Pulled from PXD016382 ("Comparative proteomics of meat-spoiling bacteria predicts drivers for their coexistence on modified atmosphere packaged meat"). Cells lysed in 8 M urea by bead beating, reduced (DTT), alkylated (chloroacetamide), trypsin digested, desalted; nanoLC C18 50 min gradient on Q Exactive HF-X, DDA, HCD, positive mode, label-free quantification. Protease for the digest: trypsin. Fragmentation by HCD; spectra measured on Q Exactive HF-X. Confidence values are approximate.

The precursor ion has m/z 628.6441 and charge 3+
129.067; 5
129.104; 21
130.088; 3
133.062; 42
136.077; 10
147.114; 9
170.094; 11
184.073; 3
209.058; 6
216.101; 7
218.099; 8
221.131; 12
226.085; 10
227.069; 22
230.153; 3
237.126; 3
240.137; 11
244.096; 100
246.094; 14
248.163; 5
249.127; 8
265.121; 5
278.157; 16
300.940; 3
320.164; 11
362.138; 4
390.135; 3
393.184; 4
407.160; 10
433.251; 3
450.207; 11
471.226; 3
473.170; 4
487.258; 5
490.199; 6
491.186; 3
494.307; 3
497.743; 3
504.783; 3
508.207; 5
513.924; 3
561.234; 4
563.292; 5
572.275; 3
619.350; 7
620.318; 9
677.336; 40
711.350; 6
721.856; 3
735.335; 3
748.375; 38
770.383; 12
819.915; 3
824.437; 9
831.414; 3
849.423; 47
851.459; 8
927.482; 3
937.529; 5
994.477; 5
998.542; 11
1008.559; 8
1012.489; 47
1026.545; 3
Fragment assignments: none
Shortlist: no peptide assigned
Observed mass: 1882.910 Da